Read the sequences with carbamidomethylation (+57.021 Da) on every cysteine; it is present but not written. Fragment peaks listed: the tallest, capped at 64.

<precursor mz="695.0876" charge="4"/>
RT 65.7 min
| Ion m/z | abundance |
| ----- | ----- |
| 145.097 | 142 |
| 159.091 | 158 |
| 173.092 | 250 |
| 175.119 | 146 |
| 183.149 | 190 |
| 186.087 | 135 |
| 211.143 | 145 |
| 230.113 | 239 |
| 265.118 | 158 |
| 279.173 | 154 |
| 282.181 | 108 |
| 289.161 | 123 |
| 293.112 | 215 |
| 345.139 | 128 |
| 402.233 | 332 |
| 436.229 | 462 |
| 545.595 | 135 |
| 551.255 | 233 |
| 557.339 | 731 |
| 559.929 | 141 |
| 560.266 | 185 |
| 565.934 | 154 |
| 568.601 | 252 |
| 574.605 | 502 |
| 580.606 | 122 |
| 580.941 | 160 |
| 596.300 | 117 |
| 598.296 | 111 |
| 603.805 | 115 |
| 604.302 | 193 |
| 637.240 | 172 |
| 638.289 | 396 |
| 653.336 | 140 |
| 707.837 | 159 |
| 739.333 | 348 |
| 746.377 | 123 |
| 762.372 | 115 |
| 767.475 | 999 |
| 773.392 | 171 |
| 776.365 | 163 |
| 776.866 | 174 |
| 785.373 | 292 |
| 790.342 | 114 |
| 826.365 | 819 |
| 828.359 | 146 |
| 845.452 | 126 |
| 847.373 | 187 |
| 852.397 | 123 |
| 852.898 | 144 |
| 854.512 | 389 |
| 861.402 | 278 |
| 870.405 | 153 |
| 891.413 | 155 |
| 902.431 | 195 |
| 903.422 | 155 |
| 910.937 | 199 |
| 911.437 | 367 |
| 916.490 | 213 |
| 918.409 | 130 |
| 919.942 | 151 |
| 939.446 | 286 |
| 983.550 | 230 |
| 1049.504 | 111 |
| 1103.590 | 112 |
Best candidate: FVRPSADEFHLDHTSVLSTSDFGGR
Conf.: confident, 99%
From protein: Rho GTPase-activating protein 35 (ARHGAP35, Q9NRY4); Order taken from the database: F1-D7, H10-D12, T14-S15
Marked peaks: y1 = 175.119, y3 = 289.161, y4 = 436.229, y5 = 551.255, b15(3+) = 580.606, b15(3+)+i = 580.941, y6 = 638.289, b12(2+) = 707.837, y7 = 739.333, b7 = 773.392, b13(2+) = 776.365, b13(2+)+i = 776.866, y8 = 826.365, b15-18(2+) = 861.402, b15(2+) = 870.405, b8 = 902.431, b16-18(2+) = 910.937, b16-17(2+) = 911.437, b16(2+) = 919.942, y9 = 939.446, b9 = 1049.504

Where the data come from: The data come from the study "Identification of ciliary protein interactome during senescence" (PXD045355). This sample is of Homo sapiens origin. Sample conditions: strain: RPTEC/TERT1; material: renal proximal tubular epithelial cells; genotype: APEX2 only; extract: streptavidin enrichment of biotinylated proteins. Proteolysis was carried out with trypsin. The mass spectrometer used for acquisition was Q Exactive.